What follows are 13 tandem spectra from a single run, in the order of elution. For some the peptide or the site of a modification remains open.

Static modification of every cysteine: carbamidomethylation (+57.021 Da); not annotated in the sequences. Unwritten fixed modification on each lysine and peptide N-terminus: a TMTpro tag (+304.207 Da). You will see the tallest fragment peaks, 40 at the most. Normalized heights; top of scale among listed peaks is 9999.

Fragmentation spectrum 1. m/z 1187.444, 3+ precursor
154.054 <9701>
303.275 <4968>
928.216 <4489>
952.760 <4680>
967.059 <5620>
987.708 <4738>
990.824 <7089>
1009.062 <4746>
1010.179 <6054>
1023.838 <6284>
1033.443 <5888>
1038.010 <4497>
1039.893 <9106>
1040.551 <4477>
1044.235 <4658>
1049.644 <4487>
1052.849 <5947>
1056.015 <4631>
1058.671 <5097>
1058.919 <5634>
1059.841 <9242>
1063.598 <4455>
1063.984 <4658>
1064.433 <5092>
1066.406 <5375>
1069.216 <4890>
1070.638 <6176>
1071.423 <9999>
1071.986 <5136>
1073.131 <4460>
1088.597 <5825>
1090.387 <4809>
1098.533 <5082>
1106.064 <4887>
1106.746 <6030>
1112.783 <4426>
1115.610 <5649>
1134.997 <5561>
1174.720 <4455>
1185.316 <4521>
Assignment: unknown

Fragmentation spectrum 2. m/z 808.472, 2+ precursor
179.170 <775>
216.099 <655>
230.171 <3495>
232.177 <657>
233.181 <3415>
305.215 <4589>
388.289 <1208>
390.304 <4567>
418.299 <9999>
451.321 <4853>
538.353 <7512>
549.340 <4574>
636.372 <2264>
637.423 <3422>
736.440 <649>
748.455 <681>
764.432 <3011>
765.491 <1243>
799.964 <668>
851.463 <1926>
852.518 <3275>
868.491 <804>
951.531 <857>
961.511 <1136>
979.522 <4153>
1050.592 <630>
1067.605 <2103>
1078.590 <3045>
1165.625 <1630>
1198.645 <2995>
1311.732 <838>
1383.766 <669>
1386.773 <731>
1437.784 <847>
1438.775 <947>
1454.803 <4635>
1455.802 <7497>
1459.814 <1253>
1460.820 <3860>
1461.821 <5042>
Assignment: IMSQSQVSK [very high]
Modifications: only the fixed ones | Share of listed intensity explained: 65% | Source protein: Double-strand break repair protein MRE11 (MRE11, P49959) | Position in protein: 674-682
Peak identities:
* 418.299 = b1
* 538.353 = y2
* 451.321 = y1
* 305.215 = intact tag
* 549.340 = b2
* 390.304 = a1
* 979.522 = b6
* 637.423 = y3
* 852.518 = y5
* 1078.590 = b7
* 764.432 = b4
* 1198.645 = y8
* 636.372 = b3
* 1067.605 = y7
* 851.463 = b5
* 1165.625 = b8
* 961.511 = b6-H2O
* 951.531 = a6
* 748.455 = y4-NH3
* 799.964 = precursor-NH3^2
* 216.099 = internal SQ
* 736.440 = a4
* 1050.592 = a7

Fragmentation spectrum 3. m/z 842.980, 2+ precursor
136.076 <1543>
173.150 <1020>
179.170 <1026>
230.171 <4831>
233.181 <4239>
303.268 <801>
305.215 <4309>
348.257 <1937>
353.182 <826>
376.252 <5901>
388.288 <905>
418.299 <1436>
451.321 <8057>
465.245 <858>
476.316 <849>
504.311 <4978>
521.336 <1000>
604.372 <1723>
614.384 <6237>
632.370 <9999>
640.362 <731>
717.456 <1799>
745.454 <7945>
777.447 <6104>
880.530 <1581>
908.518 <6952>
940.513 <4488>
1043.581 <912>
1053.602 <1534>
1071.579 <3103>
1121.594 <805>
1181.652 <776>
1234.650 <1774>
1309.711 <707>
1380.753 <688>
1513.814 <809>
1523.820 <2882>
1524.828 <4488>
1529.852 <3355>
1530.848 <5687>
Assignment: AQQLYYYK [very high]
Modifications: only the fixed ones | Share of listed intensity explained: 68% | Source protein: Rho GTPase-activating protein 25 (ARHGAP25, P42331) | Position in protein: 72-79
Peak identities:
* 632.370 = b3
* 451.321 = y1
* 745.454 = b4
* 908.518 = b5
* 614.384 = y2
* 777.447 = y3
* 376.252 = b1
* 504.311 = b2
* 940.513 = y4
* 305.215 = intact tag
* 1071.579 = b6
* 348.257 = a1
* 717.456 = a4
* 1234.650 = b7
* 604.372 = a3
* 136.076 = imm. Y
* 1053.602 = y5
* 1043.581 = a6
* 476.316 = a2
* 1181.652 = y6
* 1309.711 = y7

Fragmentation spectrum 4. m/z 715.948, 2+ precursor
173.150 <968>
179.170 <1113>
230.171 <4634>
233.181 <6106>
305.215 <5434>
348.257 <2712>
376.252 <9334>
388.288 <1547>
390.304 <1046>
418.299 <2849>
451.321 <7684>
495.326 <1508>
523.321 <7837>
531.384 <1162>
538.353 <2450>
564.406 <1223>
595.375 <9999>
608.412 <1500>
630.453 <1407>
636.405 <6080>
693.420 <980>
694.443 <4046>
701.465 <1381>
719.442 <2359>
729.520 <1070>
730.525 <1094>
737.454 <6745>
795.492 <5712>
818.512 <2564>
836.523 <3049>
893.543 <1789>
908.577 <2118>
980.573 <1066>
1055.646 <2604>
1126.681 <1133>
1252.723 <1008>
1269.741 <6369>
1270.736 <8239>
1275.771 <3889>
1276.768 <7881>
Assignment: no reliable match

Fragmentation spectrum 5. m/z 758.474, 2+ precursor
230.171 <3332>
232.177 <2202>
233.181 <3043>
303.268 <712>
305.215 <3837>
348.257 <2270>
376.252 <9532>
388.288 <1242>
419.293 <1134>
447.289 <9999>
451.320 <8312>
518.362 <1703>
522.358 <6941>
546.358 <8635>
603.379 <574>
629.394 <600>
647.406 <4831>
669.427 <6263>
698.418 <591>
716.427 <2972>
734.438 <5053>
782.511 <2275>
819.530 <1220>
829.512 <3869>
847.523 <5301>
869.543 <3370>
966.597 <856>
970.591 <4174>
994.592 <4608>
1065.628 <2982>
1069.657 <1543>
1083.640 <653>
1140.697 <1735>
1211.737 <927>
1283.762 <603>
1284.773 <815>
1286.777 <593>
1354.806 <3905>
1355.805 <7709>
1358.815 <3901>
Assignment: AAVTSLFAK [very high]
Modifications: only the fixed ones | Share of listed intensity explained: 77% | Source protein: Hemoglobin fetal subunit beta (P02081) | Position in protein: 8-16
Peak identities:
* 447.289 = b2
* 376.252 = b1
* 546.358 = b3
* 451.320 = y1
* 522.358 = y2
* 669.427 = y3
* 847.523 = b6
* 734.438 = b5
* 647.406 = b4
* 994.592 = b7
* 970.591 = y6
* 829.512 = b6-H2O
* 305.215 = intact tag
* 869.543 = y5
* 1065.628 = b8
* 716.427 = b5-H2O
* 782.511 = y4
* 348.257 = a1
* 1140.697 = y8
* 518.362 = a3
* 1069.657 = y7
* 819.530 = a6
* 419.293 = a2
* 966.597 = a7
* 629.394 = b4-H2O

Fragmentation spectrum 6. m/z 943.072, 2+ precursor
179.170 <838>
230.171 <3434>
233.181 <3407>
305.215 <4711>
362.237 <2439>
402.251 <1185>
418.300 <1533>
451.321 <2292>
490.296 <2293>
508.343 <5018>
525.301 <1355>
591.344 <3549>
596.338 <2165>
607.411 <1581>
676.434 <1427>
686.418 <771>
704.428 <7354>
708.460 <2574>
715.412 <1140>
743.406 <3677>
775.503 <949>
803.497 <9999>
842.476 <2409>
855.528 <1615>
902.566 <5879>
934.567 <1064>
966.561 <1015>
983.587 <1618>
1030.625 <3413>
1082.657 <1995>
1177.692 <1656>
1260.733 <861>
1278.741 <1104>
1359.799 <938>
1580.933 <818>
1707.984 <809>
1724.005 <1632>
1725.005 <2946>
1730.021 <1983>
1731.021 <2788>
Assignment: unassigned

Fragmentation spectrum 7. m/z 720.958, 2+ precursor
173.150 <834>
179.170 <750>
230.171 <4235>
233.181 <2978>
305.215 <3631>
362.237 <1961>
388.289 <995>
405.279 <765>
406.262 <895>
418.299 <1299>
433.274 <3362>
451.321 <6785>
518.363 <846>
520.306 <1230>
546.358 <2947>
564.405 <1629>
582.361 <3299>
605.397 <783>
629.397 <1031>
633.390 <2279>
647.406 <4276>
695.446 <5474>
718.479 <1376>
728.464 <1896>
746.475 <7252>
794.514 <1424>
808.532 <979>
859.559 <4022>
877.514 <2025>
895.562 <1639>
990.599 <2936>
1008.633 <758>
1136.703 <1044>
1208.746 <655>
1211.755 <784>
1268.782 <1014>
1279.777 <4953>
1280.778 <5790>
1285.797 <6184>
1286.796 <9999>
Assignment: IQSLMLK [high]
Modifications: only the fixed ones | Share of listed intensity explained: 41%
Peak identities:
* 746.475 = b4
* 451.321 = y1
* 695.446 = y3
* 305.215 = intact tag
* 546.358 = b2
* 990.599 = b6
* 633.390 = b3
* 877.514 = b5
* 728.464 = b4-H2O
* 895.562 = y5
* 564.405 = y2
* 718.479 = a4
* 418.299 = b1
* 808.532 = y4
* 518.363 = a2
* 605.397 = a3

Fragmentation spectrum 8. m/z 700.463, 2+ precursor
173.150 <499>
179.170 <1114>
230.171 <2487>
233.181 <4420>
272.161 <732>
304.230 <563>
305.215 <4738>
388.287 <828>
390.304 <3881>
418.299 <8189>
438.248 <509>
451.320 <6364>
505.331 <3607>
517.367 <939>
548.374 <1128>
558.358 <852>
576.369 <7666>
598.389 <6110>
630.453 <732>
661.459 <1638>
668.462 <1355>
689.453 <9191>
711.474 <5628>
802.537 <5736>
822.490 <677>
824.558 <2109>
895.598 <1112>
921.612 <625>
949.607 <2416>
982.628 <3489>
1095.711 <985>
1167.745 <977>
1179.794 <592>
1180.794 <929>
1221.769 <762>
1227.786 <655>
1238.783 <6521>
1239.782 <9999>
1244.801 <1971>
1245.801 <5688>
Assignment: LSALLFK [high] or LSAILFK [very low]
Modifications: only the fixed ones | Share of listed intensity explained: 64%
Peak identities for the first candidate:
* 689.453 = b4
* 418.299 = b1
* 576.369 = b3
* 451.320 = y1
* 598.389 = y2
* 802.537 = b5
* 711.474 = y3
* 305.215 = intact tag
* 390.304 = a1
* 505.331 = b2
* 982.628 = y6
* 949.607 = b6
* 824.558 = y4
* 661.459 = a4
* 548.374 = a3
* 895.598 = y5
* 558.358 = b3-H2O
* 272.161 = internal SAL
* 921.612 = a6

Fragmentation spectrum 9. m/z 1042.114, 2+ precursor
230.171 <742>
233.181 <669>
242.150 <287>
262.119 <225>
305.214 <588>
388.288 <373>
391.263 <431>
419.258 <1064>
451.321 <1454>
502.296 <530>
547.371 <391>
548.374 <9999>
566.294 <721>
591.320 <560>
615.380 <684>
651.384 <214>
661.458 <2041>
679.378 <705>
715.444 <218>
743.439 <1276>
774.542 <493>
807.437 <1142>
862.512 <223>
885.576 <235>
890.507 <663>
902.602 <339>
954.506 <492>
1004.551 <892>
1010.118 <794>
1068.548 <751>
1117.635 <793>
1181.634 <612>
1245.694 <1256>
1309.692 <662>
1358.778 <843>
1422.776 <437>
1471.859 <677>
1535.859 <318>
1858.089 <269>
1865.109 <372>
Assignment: NM(ox)LQFNLQILPK [very high]
Modifications: oxidation on M2 | Share of listed intensity explained: 89% | Source protein: Eukaryotic translation initiation factor 3 subunit D (EIF3D, O15371) | Position in protein: 113-124
Peak identities:
* 548.374 = y2
* 661.458 = y3
* 451.321 = y1
* 743.439 = b4-CH4SO
* 1245.694 = b8-CH4SO
* 807.437 = b4
* 419.258 = b1
* 1004.551 = b6-CH4SO
* 1358.778 = b9-CH4SO
* 1010.118 = precursor-CH4SO^2
* 1117.635 = b7-CH4SO
* 1068.548 = b6
* 566.294 = b2
* 679.378 = b3
* 615.380 = b3-CH4SO
* 1471.859 = b10-CH4SO
* 890.507 = b5-CH4SO
* 1309.692 = b8
* 1181.634 = b7
* 305.214 = intact tag
* 502.296 = b2-CH4SO
* 774.542 = y4
* 954.506 = b5
* 1422.776 = b9
* 391.263 = a1
* 902.602 = y5
* 1535.859 = b10
* 242.150 = internal LQ
* 885.576 = y5-NH3
* 262.119 = internal FN
* 651.384 = a3

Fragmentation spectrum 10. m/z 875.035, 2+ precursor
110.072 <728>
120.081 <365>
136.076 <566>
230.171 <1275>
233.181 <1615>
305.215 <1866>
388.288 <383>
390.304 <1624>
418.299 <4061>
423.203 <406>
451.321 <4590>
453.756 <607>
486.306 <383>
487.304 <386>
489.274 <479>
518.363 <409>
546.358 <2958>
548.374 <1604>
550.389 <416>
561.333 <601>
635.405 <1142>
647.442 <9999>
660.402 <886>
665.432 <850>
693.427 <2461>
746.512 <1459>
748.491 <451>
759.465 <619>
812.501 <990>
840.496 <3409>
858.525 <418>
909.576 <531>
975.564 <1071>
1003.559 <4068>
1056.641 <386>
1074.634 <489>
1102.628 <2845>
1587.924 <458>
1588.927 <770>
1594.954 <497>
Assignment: LQFFYVPVK [very high]
Modifications: only the fixed ones | Share of listed intensity explained: 78% | Source protein: Phosphoinositide 3-kinase regulatory subunit 5 (PIK3R5, Q8WYR1) | Position in protein: 554-562
Peak identities:
* 647.442 = y3
* 451.321 = y1
* 1003.559 = b5
* 418.299 = b1
* 840.496 = b4
* 546.358 = b2
* 1102.628 = b6
* 693.427 = b3
* 305.215 = intact tag
* 390.304 = a1
* 746.512 = y4
* 975.564 = a5
* 812.501 = a4
* 665.432 = a3
* 136.076 = imm. Y
* 909.576 = y5
* 1074.634 = a6
* 550.389 = y2
* 518.363 = a2
* 423.203 = internal QFF
* 1056.641 = y6
* 120.081 = imm. F

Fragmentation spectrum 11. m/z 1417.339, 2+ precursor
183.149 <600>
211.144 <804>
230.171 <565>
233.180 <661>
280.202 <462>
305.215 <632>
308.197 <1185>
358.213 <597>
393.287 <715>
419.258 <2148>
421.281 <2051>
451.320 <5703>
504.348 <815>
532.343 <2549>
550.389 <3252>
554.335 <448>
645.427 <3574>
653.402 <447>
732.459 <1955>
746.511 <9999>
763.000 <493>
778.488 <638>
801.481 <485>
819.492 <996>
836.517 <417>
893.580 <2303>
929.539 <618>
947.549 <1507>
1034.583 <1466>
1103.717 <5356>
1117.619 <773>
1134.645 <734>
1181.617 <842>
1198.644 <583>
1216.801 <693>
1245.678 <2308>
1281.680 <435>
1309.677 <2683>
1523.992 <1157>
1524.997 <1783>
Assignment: none found

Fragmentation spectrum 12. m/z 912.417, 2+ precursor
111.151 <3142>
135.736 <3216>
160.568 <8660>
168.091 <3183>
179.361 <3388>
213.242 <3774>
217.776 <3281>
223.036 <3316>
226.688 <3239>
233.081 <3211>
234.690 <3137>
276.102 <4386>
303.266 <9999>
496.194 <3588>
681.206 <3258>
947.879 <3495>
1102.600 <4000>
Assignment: no peptide assigned

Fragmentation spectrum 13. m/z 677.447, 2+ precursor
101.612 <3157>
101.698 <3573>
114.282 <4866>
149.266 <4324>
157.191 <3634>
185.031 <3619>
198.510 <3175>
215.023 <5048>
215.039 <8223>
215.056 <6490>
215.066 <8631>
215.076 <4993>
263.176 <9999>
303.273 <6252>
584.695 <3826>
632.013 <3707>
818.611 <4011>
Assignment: no confident match

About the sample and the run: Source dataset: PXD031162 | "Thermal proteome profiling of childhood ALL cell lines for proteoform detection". The origin of the sample is Homo sapiens. Recorded for this sample: material: cells; health: childhood B cell precursor acute lymphoblastic leukemia; extract: soluble protein after heat treatment; fraction: 56. The proteins had been digested by trypsin. MS/MS on Q Exactive HF, fragmentation by HCD.